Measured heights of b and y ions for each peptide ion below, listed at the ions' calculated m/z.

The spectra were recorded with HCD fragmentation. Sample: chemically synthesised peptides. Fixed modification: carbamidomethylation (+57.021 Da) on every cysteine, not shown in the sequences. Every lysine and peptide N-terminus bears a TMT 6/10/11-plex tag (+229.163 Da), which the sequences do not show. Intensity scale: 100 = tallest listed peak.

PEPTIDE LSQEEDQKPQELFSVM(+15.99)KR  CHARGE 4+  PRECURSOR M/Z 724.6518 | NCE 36
(175.119 : 3) (y1)
(266.692 : 1) (y2++)
(343.254 : 3) (b1)
(430.286 : 1) (b2)
(558.345 : 1) (b3)
(563.336 : 1) (y7++)
(655.717 : 6) (y12+++)
(687.387 : 3) (b4)
(708.890 : 100) (b8++)
(740.413 : 3) (y10++)
(816.430 : 2) (b5)
(851.784 : 1) (y17+++)
(885.967 : 4) (b11++)
(907.829 : 1) (b17+++)
(931.457 : 10) (b6)
(942.509 : 2) (b12++)
(1016.044 : 1) (b13++)
(1059.560 : 2) (b14++)

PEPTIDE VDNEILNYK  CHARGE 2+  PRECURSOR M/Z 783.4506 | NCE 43
(329.239 : 52) (b1)
(376.276 : 61) (y1)
(444.266 : 100) (b2)
(539.339 : 33) (y2)
(558.308 : 39) (b3)
(619.335 : 3) (y8++)
(653.382 : 23) (y3)
(687.351 : 93) (b4)
(766.466 : 17) (y4)
(800.435 : 29) (b5)
(879.550 : 4) (y5)
(913.519 : 11) (b6)
(1008.593 : 1) (y6)
(1027.562 : 6) (b7)
(1122.636 : 2) (y7)
(1237.663 : 2) (y8)

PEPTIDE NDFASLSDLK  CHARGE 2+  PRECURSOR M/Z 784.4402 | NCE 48
(344.213 : 28) (b1)
(376.276 : 27) (y1)
(459.240 : 100) (b2)
(489.360 : 31) (y2)
(604.387 : 3) (y3)
(606.308 : 23) (b3)
(677.346 : 15) (b4)
(691.419 : 4) (y4)
(764.378 : 11) (b5)
(804.503 : 2) (y5)
(877.462 : 2) (b6)
(891.535 : 2) (y6)
(1079.521 : 4) (b8)

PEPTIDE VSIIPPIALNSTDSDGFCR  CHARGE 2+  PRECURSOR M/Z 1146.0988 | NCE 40
(175.119 : 8) (y1)
(329.239 : 33) (b1)
(335.150 : 2) (y2)
(416.271 : 100) (b2)
(482.218 : 2) (y3)
(529.355 : 73) (b3)
(539.240 : 73) (y4)
(642.439 : 29) (b4)
(654.266 : 3) (y5)
(739.492 : 1) (b5)
(741.298 : 31) (y6)
(825.383 : 1) (y15++)
(856.325 : 3) (y7)
(957.373 : 2) (y8)
(1044.405 : 4) (y9)
(1158.448 : 4) (y10)
(1271.532 : 3) (y11)
(1342.569 : 4) (y12)
(1455.653 : 2) (y13)
(1552.706 : 4) (y14)
(1649.759 : 18) (y15)
(1762.843 : 2) (y16)
(1962.959 : 1) (y18)